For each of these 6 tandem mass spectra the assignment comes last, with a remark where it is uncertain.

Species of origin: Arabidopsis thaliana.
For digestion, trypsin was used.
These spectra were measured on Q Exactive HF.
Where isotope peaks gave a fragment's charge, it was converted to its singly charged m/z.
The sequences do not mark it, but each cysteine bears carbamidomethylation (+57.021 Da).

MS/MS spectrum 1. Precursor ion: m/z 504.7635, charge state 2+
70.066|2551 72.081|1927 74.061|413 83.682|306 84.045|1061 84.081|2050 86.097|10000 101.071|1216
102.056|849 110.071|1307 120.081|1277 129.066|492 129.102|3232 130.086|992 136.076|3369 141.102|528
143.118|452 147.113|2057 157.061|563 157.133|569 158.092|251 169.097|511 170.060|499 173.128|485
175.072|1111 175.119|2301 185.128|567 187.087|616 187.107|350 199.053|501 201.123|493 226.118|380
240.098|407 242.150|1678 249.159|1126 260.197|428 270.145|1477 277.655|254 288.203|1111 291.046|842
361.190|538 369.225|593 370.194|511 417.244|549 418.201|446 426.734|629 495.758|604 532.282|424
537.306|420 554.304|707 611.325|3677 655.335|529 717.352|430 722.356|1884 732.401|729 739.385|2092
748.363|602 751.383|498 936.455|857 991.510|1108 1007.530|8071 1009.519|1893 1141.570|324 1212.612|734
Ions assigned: 175.119 is y1 | 288.203 is y2 | 417.244 is y3 | 554.304 is y4 | 277.655 is y4++ | 611.325 is y5 | 739.385 is y6 | 370.194 is y6++ | 426.734 is y7++ | 157.061 is b2 | 270.145 is b3 | 158.092 is y1-NH3 | 722.356 is y6-NH3 | 361.190 is y6-H2O++ | 129.066 is a2 | 242.150 is a3 | 495.758 is p-H2O++ | 84.045 is imm E-H2O | 86.097 is imm L/I | 101.071 is imm Q | 102.056 is imm E | 110.071 is imm H
Putative IDs:
* [+27.9949]-GALQGHELR | 80%

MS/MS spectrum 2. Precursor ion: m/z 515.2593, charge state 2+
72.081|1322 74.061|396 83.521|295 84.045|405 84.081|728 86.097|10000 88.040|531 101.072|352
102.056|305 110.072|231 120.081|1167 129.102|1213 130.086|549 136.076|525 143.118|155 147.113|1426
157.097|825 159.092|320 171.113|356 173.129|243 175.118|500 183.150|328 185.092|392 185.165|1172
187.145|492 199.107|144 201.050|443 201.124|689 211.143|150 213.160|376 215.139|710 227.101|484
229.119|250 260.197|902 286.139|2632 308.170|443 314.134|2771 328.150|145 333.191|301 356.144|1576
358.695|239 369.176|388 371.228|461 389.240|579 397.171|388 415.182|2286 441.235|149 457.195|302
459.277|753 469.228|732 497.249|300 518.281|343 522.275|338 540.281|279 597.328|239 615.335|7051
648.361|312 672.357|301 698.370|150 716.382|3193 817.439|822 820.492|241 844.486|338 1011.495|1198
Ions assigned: 147.113 is y1 | 260.197 is y2 | 389.240 is y3 | 518.281 is y4 | 615.335 is y5 | 308.170 is y5++ | 716.382 is y6 | 358.695 is y6++ | 201.050 is b2 | 314.134 is b3 | 415.182 is b4 | 129.102 is y1-H2O | 130.086 is y1-NH3 | 371.228 is y3-H2O | 597.328 is y5-H2O | 698.370 is y6-H2O | 397.171 is b4-H2O | 286.139 is a3 | 171.113 is internal-TP-CO | 187.145 is internal-LT-CO | 199.107 is internal-TP | 201.124 is internal-DL-CO | 215.139 is internal-LT | 227.101 is internal-PE | 229.119 is internal-DL | 328.150 is internal-TPE | 356.144 is internal-PEE | 441.235 is internal-LTPE | 457.195 is internal-TPEE | 469.228 is internal-PEEL | 74.061 is imm T | 84.045 is imm E-H2O | 84.081 is imm K-NH3 | 86.097 is imm L/I | 88.040 is imm D | 102.056 is imm E
Putative IDs:
* [+27.9949]-GDLTPEELK | 90%
Chemical formula: C44H72N10O18 | Explained intensity: 76% | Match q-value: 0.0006

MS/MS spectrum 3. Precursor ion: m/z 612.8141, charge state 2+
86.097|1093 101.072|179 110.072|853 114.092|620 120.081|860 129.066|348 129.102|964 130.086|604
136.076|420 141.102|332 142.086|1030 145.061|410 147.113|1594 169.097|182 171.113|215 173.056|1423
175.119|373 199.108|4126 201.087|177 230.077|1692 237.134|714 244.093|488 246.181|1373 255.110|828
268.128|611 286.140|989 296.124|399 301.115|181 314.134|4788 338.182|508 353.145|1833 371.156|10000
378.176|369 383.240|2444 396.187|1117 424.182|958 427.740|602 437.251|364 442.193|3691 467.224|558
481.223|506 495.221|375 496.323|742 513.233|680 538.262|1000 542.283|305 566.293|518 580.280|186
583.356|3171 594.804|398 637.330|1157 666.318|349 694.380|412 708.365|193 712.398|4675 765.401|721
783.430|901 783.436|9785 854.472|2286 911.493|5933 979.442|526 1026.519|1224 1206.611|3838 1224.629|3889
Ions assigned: 147.113 is y1 | 246.181 is y2 | 383.240 is y3 | 496.323 is y4 | 583.356 is y5 | 712.398 is y6 | 783.436 is y7 | 854.472 is y8 | 427.740 is y8++ | 911.493 is y9 | 1026.519 is y10 | 142.086 is b1 | 199.108 is b2 | 314.134 is b3 | 371.156 is b4 | 442.193 is b5 | 513.233 is b6 | 979.442 is b10 | 129.102 is y1-H2O | 130.086 is y1-NH3 | 296.124 is b3-H2O | 353.145 is b4-H2O | 424.182 is b5-H2O | 495.221 is b6-H2O | 481.223 is b10-H2O++ | 114.092 is a1 | 171.113 is a2 | 286.140 is a3 | 1224.629 is p | 101.072 is internal-GA-CO | 129.066 is internal-GA | 145.061 is internal-GD-CO | 173.056 is internal-GD | 201.087 is internal-AE | 230.077 is internal-GDG | 237.134 is internal-HV | 244.093 is internal-DGA | 301.115 is internal-GDGA | 338.182 is internal-SLH | 437.251 is internal-SLHV | 467.224 is internal-ESLH | 86.097 is imm L/I | 110.072 is imm H
Putative IDs:
* [+27.9949]-LGDGAAESLHVK | 90%
Chemical formula: C52H85N15O19 | Explained intensity: 84% | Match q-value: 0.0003

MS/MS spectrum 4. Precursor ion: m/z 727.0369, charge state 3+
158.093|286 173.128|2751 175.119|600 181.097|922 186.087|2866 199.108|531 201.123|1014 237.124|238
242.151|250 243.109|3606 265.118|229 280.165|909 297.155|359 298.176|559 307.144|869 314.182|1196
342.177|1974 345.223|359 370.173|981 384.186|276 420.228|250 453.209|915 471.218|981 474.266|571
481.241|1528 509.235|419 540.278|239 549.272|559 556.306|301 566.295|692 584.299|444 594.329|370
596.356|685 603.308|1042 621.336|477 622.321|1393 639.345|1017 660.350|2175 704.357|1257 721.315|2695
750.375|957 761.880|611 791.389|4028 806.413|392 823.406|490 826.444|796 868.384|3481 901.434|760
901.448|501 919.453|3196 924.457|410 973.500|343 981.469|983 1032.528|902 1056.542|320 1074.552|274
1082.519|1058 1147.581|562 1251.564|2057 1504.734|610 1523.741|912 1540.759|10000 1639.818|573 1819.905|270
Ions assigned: 175.119 is y1 | 345.223 is y3 | 474.266 is y4 | 603.308 is y5 | 704.357 is y6 | 791.389 is y7 | 919.453 is y8 | 1032.528 is y9 | 1540.759 is y15 | 1639.818 is y16 | 186.087 is b2 | 243.109 is b3 | 342.177 is b4 | 540.278 is b6 | 639.345 is b7 | 1147.581 is b13 | 901.434 is y8-H2O | 1523.741 is y15-NH3 | 761.880 is y15-H2O++ | 1819.905 is y18-H2O | 621.336 is b7-H2O | 622.321 is b7-NH3 | 158.093 is a2 | 314.182 is a4 | 173.128 is internal-TV-CO | 181.097 is internal-PT-H2O | 199.108 is internal-PT | 201.123 is internal-TV | 242.151 is internal-LQ | 280.165 is internal-VPT-H2O | 298.176 is internal-VPT | 509.235 is internal-PGSD[-18.0106]GL
Putative IDs:
* NAGVPTVPGSD[-18.0106]GLLQSTEEAVR | 75%
* NAGVPTVPGS[-18.0106]DGLLQSTEEAVR | 5%

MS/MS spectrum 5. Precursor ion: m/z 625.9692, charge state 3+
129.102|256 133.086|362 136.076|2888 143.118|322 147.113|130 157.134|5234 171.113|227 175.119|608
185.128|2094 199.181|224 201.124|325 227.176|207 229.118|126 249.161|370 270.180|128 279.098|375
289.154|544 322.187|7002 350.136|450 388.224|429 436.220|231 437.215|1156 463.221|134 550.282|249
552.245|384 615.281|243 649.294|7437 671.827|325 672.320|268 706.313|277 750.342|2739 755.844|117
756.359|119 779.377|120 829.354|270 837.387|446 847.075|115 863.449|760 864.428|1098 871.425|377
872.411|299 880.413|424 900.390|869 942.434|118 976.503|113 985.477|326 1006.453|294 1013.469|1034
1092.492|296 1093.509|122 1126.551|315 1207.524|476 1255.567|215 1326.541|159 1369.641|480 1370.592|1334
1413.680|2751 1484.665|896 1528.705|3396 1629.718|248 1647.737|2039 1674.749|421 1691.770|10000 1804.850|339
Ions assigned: -
Putative IDs: not identified

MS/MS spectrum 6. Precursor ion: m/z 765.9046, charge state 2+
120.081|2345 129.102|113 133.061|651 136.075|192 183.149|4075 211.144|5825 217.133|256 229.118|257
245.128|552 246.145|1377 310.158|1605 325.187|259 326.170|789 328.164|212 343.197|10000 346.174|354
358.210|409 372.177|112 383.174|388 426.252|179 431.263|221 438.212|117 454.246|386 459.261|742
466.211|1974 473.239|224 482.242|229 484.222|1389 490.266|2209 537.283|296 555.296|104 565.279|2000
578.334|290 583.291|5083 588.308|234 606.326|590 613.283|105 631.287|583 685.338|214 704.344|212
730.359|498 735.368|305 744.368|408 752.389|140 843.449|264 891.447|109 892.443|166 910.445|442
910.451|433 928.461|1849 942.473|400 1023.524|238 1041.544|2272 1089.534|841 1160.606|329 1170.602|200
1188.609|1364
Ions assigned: 133.061 is y1 | 246.145 is y2 | 343.197 is y3 | 490.266 is y4 | 484.222 is b2 | 583.291 is b3 | 928.461 is b6 | 1041.544 is b7 | 1188.609 is b8 | 229.118 is y2-NH3 | 325.187 is y3-H2O | 326.170 is y3-NH3 | 473.239 is y4-NH3 | 466.211 is b2-H2O | 565.279 is b3-H2O | 910.451 is b6-H2O | 1023.524 is b7-H2O | 1170.602 is b8-H2O | 555.296 is a3 | 183.149 is internal-PL-CO | 211.144 is internal-PL | 217.133 is internal-FP-CO | 245.128 is internal-FP | 328.164 is internal-PTF-H2O | 346.174 is internal-PTF | 358.210 is internal-IFP | 426.252 is internal-K[+226.0776]V-CO | 454.246 is internal-K[+226.0776]V | 459.261 is internal-PTFI | 606.326 is internal-PTFIF | 120.081 is imm F
Putative IDs:
* EK[+226.0776]VPTFIFPLN | 90%
Chemical formula: C74H111N15O18S | Explained intensity: 85% | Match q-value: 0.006